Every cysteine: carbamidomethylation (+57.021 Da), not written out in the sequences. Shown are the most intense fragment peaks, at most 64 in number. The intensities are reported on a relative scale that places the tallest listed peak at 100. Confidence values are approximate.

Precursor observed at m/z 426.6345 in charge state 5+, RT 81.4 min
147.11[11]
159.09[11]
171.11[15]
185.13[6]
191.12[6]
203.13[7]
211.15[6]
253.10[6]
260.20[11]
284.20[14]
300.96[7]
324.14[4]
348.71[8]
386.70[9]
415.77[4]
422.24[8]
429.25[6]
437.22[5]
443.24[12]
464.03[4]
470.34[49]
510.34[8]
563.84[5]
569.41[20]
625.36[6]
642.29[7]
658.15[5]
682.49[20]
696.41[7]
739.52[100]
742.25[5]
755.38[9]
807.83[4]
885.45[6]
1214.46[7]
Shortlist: {"WPTHHLLIQCFADHILK": 0.99}
Elemental formula: C100H149N27O23S
Mass error: +15.0 ppm
Bonds covered: 7 of 16
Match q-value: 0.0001
Protein's organism: Homo sapiens
Precursor neutral mass: 2128.136 Da
Assignments:
- 443.24: b7^2
- 260.20: y2
- 147.11: y1
- 159.09: immonium W
- 386.70: b6^2
- 348.71: y6^2
- 422.24: y7^2
- 510.34: y4
- 696.41: y6
- 437.22: internal ADHI

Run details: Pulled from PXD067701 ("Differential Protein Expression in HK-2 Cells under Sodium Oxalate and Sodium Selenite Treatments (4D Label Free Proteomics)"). The sample derives from Homo sapiens. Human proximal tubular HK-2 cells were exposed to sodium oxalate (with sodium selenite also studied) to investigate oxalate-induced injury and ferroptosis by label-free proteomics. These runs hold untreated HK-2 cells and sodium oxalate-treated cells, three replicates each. Conditions of this sample: strain: HK-2; material: cells. Cleavage enzyme: trypsin. The instrument in this experiment was Q Exactive; ions were fragmented by HCD.